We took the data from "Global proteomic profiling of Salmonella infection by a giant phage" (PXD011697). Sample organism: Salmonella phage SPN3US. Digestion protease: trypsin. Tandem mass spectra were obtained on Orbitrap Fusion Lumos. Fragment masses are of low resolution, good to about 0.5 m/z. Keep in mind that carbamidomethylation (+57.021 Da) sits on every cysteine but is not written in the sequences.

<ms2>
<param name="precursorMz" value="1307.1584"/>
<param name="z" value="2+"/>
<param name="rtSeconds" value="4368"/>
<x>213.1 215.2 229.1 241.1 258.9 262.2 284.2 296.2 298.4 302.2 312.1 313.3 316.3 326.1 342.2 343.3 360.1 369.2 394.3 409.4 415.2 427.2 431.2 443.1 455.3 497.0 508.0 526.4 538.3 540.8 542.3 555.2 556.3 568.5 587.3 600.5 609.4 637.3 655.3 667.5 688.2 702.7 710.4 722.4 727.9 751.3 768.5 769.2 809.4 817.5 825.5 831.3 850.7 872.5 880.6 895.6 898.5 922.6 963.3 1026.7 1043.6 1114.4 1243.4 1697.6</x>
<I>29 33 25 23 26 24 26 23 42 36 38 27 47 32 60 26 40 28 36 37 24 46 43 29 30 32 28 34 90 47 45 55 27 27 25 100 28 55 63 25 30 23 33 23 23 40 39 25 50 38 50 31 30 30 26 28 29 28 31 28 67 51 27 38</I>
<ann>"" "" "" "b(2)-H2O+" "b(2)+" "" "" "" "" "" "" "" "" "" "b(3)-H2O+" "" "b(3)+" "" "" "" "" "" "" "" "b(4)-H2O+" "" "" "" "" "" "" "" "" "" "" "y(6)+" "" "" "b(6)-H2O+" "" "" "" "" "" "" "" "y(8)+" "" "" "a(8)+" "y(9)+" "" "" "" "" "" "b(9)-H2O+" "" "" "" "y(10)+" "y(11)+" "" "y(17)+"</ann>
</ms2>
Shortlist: {"EETITVTAAPAAQESAW(+31.99)GPAPTIAAK": "toss-up, 40%", "anything else": "toss-up, 60%"}
Precursor neutral mass: 2612.302 Da